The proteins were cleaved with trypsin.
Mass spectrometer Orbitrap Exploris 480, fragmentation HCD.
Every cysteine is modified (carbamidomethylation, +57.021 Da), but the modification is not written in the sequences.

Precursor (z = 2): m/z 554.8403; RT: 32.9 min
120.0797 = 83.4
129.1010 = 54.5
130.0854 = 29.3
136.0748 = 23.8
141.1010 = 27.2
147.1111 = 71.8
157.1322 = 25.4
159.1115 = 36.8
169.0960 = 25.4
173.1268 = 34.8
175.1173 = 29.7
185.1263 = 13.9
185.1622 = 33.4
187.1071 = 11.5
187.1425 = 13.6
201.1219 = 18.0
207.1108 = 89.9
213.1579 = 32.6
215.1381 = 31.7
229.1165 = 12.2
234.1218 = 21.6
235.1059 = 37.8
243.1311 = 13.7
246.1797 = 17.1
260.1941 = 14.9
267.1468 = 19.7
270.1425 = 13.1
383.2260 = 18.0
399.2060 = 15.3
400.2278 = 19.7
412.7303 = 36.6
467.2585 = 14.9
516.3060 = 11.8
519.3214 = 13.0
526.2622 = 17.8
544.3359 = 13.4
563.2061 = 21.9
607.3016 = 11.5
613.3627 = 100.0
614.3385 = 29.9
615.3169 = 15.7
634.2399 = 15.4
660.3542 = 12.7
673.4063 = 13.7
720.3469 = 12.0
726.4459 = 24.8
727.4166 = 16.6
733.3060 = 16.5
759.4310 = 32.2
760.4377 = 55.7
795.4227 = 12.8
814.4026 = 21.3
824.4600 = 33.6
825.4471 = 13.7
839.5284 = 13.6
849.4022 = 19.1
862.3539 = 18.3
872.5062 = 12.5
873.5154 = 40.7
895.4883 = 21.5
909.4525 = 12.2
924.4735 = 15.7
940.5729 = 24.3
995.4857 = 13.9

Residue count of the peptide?
Peptide length = 11 residues.

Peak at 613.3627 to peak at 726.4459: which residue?
Gap of 113.0832 observed, consistent with residue mass 113.0841 for leucine or isoleucine (L/I).

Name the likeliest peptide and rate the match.
1) APTLLPGQALK	0.99

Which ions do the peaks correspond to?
{"y6+": 613.3627, "y1+": 147.1111, "y1-H2O+": 129.1010, "y1-NH3+": 130.0854, "a2+": 141.1010, "b2+": 169.0960, "y7+": 726.4459, "y9+": 940.5729, "b4+": 383.2260, "y2+": 260.1941, "int. PGQAL": 467.2585, "y8+": 839.5284, "b3+": 270.1425, "y10++": 519.3214, "y5+": 516.3060}

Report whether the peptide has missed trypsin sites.
None were missed.

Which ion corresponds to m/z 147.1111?
m/z 147.1111 is assigned as y1+, that is, the last residue (K), charge 1+.